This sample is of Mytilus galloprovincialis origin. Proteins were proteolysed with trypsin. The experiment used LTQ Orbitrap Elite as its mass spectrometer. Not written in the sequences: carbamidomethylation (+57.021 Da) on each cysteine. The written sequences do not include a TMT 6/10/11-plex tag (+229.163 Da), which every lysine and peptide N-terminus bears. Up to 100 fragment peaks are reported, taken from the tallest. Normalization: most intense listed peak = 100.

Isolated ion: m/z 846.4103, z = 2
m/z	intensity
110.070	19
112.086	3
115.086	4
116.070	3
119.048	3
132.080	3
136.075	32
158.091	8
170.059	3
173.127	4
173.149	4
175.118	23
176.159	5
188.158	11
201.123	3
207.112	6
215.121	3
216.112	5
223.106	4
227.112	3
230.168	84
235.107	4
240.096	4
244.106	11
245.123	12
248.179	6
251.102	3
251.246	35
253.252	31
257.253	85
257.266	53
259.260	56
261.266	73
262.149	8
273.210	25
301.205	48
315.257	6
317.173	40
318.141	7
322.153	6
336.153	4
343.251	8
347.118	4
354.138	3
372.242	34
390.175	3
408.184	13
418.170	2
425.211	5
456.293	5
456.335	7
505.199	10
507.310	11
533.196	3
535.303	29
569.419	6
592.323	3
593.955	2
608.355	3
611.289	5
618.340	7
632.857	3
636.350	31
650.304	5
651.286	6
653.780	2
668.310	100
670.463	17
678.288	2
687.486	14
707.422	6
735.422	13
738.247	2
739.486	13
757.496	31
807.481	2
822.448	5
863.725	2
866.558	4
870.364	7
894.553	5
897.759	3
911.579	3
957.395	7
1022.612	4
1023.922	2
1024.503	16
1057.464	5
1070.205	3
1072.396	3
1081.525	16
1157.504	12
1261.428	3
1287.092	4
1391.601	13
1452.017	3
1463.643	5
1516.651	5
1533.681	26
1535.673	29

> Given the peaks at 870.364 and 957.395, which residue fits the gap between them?
The spacing comes out at 87.031. That corresponds to serine (S), residue mass 87.032.

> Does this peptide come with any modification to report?
Yes. Present: deamidation on N8.

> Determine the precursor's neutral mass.
The neutral mass is 1690.806 Da, from (m/z − 1.00728) × 2.

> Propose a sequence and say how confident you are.
AAYTVSSN(deam)GWYSR
Confidence in the match: secure, 99%

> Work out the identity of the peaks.
668.310 = y5, 230.168 = cleaved tag, 301.205 = b1, 372.242 = b2, 136.075 = imm(Y), 636.350 = b4, 535.303 = b3, 273.210 = a1, 175.118 = y1, 1024.503 = b8, 1081.525 = b9, 735.422 = b5, 408.184 = y3-NH3, 1391.601 = y12, 245.123 = y2-NH3, 1157.504 = y10, 507.310 = a3, 158.091 = y1-NH3, 262.149 = y2, 957.395 = y8, 870.364 = y7, 618.340 = b4-H2O, 318.141 = internal-AYT-H2O, 651.286 = y5-NH3, 707.422 = a5, 611.289 = y4, 650.304 = y5-H2O, 425.211 = y3, 822.448 = b6, 336.153 = internal-AYT, 347.118 = internal-SSN(deam)G, 608.355 = a4, 112.086 = imm(R-NH3)